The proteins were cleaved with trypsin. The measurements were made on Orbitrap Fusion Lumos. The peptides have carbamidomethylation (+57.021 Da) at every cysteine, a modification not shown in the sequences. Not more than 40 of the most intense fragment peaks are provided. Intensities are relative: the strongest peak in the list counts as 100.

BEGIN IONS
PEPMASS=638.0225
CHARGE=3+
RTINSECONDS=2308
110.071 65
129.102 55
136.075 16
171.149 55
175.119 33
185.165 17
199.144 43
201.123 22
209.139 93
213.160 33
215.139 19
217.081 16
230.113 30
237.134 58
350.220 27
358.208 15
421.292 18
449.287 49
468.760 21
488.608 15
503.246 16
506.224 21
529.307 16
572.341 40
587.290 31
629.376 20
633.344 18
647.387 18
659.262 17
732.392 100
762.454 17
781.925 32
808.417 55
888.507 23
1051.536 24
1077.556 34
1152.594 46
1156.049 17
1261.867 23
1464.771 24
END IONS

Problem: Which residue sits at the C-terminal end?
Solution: R = arginine.

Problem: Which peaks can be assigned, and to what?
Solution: 175.119 [y1], 808.417 [y6], 468.760 [y7 2+], 1051.536 [y8], 1152.594 [y9], 633.344 [y10 2+], 732.392 [y12 2+], 781.925 [y13 2+], 237.134 [b2], 350.220 [b3], 449.287 [b4], 647.387 [b6], 629.376 [b6-H2O], 209.139 [a2], 421.292 [a4], 185.165 [internal-VL-CO], 213.160 [internal-VL], 215.139 [internal-TI], 217.081 [internal-TD], 110.071 [immonium H], 136.075 [immonium Y]

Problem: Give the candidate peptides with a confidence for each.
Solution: HVLVPTITDKDEYLLR (very strong)

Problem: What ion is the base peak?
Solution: Identity of m/z 732.392: y12 2+ - the last 12 residues (PTITDKDEYLLR), charge 2+.